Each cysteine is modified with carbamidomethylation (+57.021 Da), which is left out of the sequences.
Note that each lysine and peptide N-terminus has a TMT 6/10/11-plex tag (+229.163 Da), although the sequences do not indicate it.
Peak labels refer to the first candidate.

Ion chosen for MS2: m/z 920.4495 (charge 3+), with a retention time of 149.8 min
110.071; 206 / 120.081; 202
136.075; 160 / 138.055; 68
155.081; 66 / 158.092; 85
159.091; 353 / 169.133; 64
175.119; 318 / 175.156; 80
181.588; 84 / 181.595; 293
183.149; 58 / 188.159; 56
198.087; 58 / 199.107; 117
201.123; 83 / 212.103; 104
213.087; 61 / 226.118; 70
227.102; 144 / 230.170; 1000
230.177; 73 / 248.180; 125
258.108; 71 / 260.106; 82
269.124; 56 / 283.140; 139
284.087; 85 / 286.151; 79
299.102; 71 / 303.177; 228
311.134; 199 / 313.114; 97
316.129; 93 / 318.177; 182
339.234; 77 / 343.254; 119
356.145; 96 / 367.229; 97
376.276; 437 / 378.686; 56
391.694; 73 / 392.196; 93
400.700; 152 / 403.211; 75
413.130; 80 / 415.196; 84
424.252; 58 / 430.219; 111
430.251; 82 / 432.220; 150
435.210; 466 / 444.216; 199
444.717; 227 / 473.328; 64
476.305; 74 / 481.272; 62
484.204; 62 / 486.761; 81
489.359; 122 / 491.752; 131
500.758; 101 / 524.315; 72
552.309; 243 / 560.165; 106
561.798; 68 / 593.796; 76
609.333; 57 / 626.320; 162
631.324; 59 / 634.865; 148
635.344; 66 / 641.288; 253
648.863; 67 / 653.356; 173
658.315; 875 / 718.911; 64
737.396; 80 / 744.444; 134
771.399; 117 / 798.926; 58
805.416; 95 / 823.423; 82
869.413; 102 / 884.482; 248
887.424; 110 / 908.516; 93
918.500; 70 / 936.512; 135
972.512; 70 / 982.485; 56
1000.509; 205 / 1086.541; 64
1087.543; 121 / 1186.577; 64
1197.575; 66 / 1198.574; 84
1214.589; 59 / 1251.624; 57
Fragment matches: y1 at 175.119 | y2 at 303.177 | y3 at 432.220 | y5 at 658.315 | y6 at 771.399 | y7 at 884.482 | y9 at 1086.541 | b1 at 367.229 | b2 at 424.252 | b3 at 481.272 | b4 at 552.309 | b5 at 653.356 | b6²⁺ at 400.700 | b7 at 887.424 | b7²⁺ at 444.216 | b8 at 1000.509 | b8²⁺ at 500.758 | b9 at 1186.577 | b9²⁺ at 593.796 | y1-NH3 at 158.092 | y2-NH3 at 286.151 | y3-NH3 at 415.196 | y5-NH3 at 641.288 | y10-NH3 at 1197.575 | b5-H2O at 635.344 | b5-H2O²⁺ at 318.177 | b6-H2O²⁺ at 391.694 | b7-CH4SO at 823.423 | b7-H2O at 869.413 | b7-H2O²⁺ at 435.210 | b8-CH4SO at 936.512 | b8-H2O²⁺ at 491.752 | b10-CH4SO at 1251.624 | a1 at 339.234 | a4 at 524.315 | a8 at 972.512 | internal-PE-CO at 199.107 | internal-SL at 201.123 | internal-PE at 227.102 | internal-EQ at 258.108 | internal-MQ at 260.106 | internal-WE at 316.129 | internal-PEE at 356.145 | internal-PEEQ at 484.204 | immonium H at 110.071 | immonium W at 159.091 | whole tag at 230.170 | y10-NH3 iso1 at 1198.574
What it could be: {"HGGATM(ox)SLWEVMQSDLIPEEQR": 0.99}
Calculated monoisotopic mass: 2758.3257 Da
Matched intensity: 60%
Cleavages seen: 16 of 21
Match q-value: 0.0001
Measured neutral mass: 2758.327 Da

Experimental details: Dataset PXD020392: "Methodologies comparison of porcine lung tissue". Organism: Sus scrofa domesticus. Experimental condition: material: lung tissue; tmt mix: control and hydrogen sulfide inhalation lung samples; fraction: fraction 4. Peptides were generated by digestion with trypsin. Spectra were recorded on Orbitrap Fusion Lumos using HCD fragmentation.